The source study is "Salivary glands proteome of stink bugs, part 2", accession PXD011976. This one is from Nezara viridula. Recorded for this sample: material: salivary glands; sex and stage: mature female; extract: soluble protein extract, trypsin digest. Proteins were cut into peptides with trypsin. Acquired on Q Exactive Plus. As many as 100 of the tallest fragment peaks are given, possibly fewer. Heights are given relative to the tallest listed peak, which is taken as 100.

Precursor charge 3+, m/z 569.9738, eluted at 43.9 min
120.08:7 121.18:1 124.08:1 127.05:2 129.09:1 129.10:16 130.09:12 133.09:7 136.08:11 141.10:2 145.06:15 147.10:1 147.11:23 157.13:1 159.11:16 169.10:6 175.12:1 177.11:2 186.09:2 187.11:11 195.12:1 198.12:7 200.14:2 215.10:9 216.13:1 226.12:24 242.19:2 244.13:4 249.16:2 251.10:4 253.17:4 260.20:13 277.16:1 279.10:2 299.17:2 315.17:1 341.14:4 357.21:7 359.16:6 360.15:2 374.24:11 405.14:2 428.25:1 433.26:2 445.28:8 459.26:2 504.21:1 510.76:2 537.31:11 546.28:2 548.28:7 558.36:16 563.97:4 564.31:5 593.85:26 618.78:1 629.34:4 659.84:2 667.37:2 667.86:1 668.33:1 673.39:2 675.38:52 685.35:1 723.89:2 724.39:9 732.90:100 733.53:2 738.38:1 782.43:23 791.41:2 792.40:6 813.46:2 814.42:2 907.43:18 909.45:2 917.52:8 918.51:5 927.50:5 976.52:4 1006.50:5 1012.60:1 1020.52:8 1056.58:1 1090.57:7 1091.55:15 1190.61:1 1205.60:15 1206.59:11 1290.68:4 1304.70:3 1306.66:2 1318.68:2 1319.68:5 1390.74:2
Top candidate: GSVDYIRPFDIANLK, very strong
Modifications: none | Monoisotopic mass: 1706.8992 Da | Cleavages seen: 12 of 14 | Observed mass: 1706.900 Da
Assigned peaks: 120.08 imm. F | 127.05 b2-H2O | 129.10 y1-H2O | 130.09 y1-NH3 | 136.08 imm. Y | 145.06 b2 | 147.11 y1 | 159.11 internal SV-CO | 169.10 internal SV-H2O | 186.09 internal AN | 187.11 internal SV | 215.10 internal VD | 216.13 a3 | 226.12 b3-H2O | 242.19 y2-H2O | 244.13 b3 | 249.16 internal YI-CO | 251.10 internal DY-CO | 260.20 y2 | 277.16 internal YI | 279.10 internal DY | 299.17 internal IAN | 341.14 b4-H2O | 357.21 y3-NH3 | 359.16 b4 | 360.15 internal PFD | 374.24 y3 | 428.25 y4-NH3 | 433.26 internal YIR | 445.28 y4 | 459.26 y8++ | 504.21 b5-H2O | 537.31 y9++ | 548.28 internal DYIR | 558.36 y5 | 563.97 p-H2O+++ | 564.31 p-H2O+++ 13C | 593.85 y10++ | 673.39 y6 | 675.38 y11++ | 723.89 y12-H2O++ | 724.39 y12-NH3++ | 732.90 y12++ | 782.43 y13++ | 791.41 b7 | 1056.58 y9-NH3